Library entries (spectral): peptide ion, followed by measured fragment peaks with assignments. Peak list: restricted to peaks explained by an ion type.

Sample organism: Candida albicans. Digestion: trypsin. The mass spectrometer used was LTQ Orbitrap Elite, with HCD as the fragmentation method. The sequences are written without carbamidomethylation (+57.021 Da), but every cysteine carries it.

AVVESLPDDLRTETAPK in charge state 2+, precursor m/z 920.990
129.103	20	y1-H2O
143.119	29	a2
147.114	15	y1
171.114	51	b2
173.130	18	int(SL-CO)
201.124	16	int(SL)
213.088	11	int(PD)
226.155	18	y2-H2O
229.120	23	int(VE)
244.167	83	y2
270.182	26	b3
298.142	18	int(VES-H2O)
316.152	17	int(VES)
399.228	12	b4
413.204	21	int(SLPD)
468.247	18	b5-H2O
486.259	14	b5
581.338	10	b6-H2O
621.823	18	y11 2+
835.936	14	y15 2+
915.532	26	y8
1030.560	10	y9
1242.641	100	y11
1442.761	18	y13
1571.801	17	y14
1597.825	15	b15
Confidence in the match: 0.99